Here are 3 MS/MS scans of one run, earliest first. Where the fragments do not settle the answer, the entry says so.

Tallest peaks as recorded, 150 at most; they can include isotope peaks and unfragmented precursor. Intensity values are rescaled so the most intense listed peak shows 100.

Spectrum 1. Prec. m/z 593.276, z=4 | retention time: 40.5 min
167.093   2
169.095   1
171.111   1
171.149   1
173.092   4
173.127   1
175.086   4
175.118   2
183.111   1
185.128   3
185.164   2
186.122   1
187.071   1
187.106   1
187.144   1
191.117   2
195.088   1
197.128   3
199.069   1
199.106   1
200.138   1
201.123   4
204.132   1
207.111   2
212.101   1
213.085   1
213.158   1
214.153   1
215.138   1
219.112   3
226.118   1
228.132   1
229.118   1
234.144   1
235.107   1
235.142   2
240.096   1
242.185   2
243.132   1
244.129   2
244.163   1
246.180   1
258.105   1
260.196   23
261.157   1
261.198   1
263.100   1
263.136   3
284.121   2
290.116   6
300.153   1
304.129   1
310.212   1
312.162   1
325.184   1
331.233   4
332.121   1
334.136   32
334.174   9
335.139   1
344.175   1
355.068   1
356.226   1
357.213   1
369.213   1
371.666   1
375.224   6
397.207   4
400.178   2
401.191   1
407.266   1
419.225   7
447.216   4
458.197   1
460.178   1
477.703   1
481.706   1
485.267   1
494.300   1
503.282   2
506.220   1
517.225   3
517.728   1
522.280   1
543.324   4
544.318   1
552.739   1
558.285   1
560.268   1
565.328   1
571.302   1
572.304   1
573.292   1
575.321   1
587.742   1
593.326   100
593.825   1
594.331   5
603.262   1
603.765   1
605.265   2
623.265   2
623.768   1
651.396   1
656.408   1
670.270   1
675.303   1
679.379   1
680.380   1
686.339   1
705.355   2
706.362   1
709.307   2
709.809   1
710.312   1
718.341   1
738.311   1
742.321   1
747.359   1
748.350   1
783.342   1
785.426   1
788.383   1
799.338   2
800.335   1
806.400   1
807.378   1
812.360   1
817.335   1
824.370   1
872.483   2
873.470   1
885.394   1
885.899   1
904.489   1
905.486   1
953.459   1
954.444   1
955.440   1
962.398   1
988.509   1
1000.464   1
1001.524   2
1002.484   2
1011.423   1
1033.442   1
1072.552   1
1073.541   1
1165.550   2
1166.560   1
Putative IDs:
#1 TAAYGHFGREDPDFTW[Oxidation]EQVK - possible, 40%
Peak annotations: 246.18 [y2] | 503.28 [y4] | 705.36 [y5] | 806.40 [y6] | 953.46 [y7] | 1165.55 [y9] | 885.39 [y14^2] | 173.09 [b2] | 244.13 [b3] | 748.35 [b7] | 603.26 [b11^2] | 709.31 [b13^2] | 623.27 [b16^3] | 356.23 [y3-H2O] | 357.21 [y3-NH3] | 485.27 [y4-H2O] | 344.18 [y5-H2O^2] | 788.38 [y6-H2O] | 226.12 [b3-H2O] | 824.37 [b15-H2O^2] | 603.77 [b11^2 M+1] | 706.36 [y5 M+1] | 709.81 [b13^2 M+1] | 710.31 [b13^2 M+2] | 885.90 [y14^2 M+1] | 1166.56 [y9 M+1]

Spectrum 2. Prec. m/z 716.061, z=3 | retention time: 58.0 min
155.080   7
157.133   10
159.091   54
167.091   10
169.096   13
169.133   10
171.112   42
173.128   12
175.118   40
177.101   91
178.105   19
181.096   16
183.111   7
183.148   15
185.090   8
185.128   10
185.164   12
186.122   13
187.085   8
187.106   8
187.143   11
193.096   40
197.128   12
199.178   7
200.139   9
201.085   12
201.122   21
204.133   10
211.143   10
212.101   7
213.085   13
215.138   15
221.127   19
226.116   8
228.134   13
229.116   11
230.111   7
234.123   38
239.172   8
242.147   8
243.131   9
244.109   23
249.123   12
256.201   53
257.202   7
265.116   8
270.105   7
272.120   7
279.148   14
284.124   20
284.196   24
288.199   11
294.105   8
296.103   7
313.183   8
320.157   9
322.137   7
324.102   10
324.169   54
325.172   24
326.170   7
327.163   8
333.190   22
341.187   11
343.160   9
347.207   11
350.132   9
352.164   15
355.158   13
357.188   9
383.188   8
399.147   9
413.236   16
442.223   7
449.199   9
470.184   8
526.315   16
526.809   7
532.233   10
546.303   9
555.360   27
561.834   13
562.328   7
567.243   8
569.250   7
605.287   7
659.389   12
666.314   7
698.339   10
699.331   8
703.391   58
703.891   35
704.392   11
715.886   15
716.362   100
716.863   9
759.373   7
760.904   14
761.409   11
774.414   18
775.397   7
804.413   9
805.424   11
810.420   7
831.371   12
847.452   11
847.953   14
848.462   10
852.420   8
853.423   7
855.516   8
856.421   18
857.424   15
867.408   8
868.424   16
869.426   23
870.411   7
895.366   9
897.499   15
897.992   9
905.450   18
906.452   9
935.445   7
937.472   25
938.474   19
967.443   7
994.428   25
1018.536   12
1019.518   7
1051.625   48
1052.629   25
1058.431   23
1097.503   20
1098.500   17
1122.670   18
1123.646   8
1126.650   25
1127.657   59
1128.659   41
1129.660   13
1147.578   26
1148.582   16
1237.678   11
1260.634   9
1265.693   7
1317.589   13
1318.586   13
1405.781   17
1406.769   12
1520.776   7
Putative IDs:
#1 AVIGWVDPADAPVD[Carbamidomethyl]KPGLLR - possible, 60%
#2 AVIGWVDPADAPVDK[Carbamidomethyl]PGLLR - unlikely, 15%
Positional isomers that this scan does not fully resolve.
Peak annotations, taking the likeliest candidate: 175.12 [y1] | 288.20 [y2] | 555.36 [y5] | 1051.63 [y9] | 526.32 [y9^2] | 1122.67 [y10] | 561.83 [y10^2] | 1237.68 [y11] | 1405.78 [y13] | 703.39 [y13^2] | 760.90 [y14^2] | 171.11 [b2] | 284.20 [b3] | 256.20 [a3] | 284.12 [int. DPA] | 355.16 [int. PADA] | 399.15 [int. DPAD] | 159.09 [imm(W)] | 257.20 [a3 M+1] | 703.89 [y13^2 M+1] | 704.39 [y13^2 M+2] | 761.41 [y14^2 M+1] | 1052.63 [y9 M+1]

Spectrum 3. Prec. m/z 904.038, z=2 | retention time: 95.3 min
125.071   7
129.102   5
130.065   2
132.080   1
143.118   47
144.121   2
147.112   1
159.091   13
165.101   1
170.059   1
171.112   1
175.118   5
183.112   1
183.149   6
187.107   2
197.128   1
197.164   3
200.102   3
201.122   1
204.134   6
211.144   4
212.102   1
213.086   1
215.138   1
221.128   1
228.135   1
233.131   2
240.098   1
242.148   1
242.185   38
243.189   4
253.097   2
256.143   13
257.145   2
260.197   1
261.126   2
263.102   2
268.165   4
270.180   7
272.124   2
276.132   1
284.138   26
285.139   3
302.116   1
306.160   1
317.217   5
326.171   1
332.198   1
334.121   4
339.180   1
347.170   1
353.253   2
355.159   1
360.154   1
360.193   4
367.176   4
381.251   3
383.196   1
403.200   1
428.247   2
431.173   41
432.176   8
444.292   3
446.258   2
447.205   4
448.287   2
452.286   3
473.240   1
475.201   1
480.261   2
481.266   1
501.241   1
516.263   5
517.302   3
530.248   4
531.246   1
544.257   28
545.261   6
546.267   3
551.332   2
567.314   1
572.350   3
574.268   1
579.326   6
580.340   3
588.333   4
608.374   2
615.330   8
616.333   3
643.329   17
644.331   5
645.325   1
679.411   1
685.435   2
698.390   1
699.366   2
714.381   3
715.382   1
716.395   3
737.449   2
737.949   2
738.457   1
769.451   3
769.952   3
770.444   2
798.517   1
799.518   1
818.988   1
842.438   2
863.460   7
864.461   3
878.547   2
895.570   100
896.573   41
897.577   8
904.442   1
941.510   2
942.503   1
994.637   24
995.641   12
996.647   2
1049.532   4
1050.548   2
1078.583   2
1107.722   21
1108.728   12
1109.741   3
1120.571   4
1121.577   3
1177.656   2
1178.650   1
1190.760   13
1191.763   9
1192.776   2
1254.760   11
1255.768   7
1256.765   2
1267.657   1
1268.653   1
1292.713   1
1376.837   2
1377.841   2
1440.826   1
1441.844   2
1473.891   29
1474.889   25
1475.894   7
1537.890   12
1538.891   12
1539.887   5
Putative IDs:
#1 [Carbamidomethyl]-IVPWM[Oxidation]IVPLIQGVLR - likely, 75%
Peak annotations: 175.12 [y1] | 444.29 [y4] | 572.35 [y5] | 685.44 [y6] | 798.52 [y7] | 895.57 [y8] | 448.29 [y8^2] | 994.64 [y9] | 1107.72 [y10] | 1254.76 [y11] | 1440.83 [y12] | 1537.89 [y13] | 769.45 [y13^2] | 818.99 [y14^2] | 171.11 [b1] | 270.18 [b2] | 878.55 [y8-NH3] | 1190.76 [y11-CH4SO] | 1376.84 [y12-CH4SO] | 1473.89 [y13-CH4SO] | 737.45 [y13-CH4SO^2] | 143.12 [a1] | 242.19 [a2] | 183.15 [int. PL-CO] | 197.13 [int. VP] | 211.14 [int. PL] | 233.13 [int. M[Oxidation]I-CO] | 242.15 [int. IQ] | 256.14 [int. PW-CO] | 261.13 [int. M[Oxidation]I] | 284.14 [int. PW] | 334.12 [int. WM[Oxidation]] | 360.19 [int. M[Oxidation]IV] | 431.17 [int. PWM[Oxidation]] | 447.21 [int. WM[Oxidation]I] | 452.29 [int. PLIQ] | 544.26 [int. PWM[Oxidation]I] | 608.37 [int. PLIQGV] | 643.33 [int. PWM[Oxidation]IV] | 159.09 [imm(W)] | 144.12 [a1 M+1] | 243.19 [a2 M+1] | 257.15 [int. PW-CO M+1] | 285.14 [int. PW M+1] | 432.18 [int. PWM[Oxidation] M+1] | 545.26 [int. PWM[Oxidation]I M+1] | 546.27 [int. PWM[Oxidation]I M+2] | 644.33 [int. PWM[Oxidation]IV M+1] | 737.95 [y13-CH4SO^2 M+1] | 769.95 [y13^2 M+1] | 896.57 [y8 M+1] | 897.58 [y8 M+2] | 995.64 [y9 M+1] | 996.65 [y9 M+2] | 1108.73 [y10 M+1] | 1191.76 [y11-CH4SO M+1] | 1192.78 [y11-CH4SO M+2] | 1255.77 [y11 M+1] | 1256.77 [y11 M+2] | 1377.84 [y12-CH4SO M+1] | 1474.89 [y13-CH4SO M+1] | 1475.89 [y13-CH4SO M+2] | 1538.89 [y13 M+1] | 1539.89 [y13 M+2]

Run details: The specimen is from Phaeodactylum tricornutum. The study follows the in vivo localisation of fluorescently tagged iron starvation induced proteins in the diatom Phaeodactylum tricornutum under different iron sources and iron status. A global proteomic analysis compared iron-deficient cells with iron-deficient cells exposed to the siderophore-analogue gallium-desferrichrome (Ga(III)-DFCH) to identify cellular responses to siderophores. The sample: material: cells. Protein digestion was performed with trypsin. MS instrument: Q Exactive Plus.